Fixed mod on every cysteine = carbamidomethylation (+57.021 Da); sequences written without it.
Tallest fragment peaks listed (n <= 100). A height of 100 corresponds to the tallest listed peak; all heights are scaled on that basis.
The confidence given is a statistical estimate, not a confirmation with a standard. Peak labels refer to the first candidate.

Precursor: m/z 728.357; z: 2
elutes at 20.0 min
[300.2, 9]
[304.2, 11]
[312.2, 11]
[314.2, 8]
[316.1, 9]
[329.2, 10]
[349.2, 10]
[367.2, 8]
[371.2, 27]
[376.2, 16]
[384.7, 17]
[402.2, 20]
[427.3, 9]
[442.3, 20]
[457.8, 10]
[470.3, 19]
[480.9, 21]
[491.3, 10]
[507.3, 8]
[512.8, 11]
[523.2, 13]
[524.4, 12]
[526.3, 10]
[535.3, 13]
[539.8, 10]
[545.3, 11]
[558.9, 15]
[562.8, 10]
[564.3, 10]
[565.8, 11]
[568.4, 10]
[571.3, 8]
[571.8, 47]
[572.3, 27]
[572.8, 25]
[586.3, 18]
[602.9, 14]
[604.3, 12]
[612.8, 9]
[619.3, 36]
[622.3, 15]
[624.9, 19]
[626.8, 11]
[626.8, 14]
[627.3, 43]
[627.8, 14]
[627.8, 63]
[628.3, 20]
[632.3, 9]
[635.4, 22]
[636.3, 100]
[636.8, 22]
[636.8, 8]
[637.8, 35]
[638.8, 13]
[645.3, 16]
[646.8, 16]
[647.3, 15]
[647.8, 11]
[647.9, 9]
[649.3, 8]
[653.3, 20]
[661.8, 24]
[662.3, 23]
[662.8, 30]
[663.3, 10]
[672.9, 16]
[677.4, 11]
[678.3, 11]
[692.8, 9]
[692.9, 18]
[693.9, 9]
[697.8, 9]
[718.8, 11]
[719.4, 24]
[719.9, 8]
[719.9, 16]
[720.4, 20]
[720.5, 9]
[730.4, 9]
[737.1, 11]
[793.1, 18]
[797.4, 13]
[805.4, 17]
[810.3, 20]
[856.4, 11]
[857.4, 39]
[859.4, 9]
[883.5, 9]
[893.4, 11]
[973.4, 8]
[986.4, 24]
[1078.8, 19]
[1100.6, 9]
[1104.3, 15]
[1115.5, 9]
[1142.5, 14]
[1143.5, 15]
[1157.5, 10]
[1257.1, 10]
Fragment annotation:
b3: 314.2
y2: 329.2
b4: 371.2
a5: 442.3
b5: 470.3
y9 2+: 571.8
y10-H2O 2+: 627.3
y10 2+: 636.3
b11 2+: 637.8
precursor-H2O 2+: 719.4
b8: 856.4
y6: 857.4
y7: 986.4
y9: 1142.5
Peptide matches: {"ALEGVEKERDFY": 0.99}
Molecular formula: C65H98N16O22
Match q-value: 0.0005
Protein match: Microtubule-associated protein RP/EB family member 2 (MAPRE2, Q15555)
Residues: 257-268
Species: Homo sapiens
Order not shown by the fragments: A1-L2, K7-E8, R9-D10

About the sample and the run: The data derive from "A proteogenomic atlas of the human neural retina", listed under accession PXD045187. Source organism: Homo sapiens. The protein sample was treated with chymotrypsin for digestion. Instrument of acquisition: timsTOF Pro 2. The fragment scans are low resolution (about ±0.5 m/z).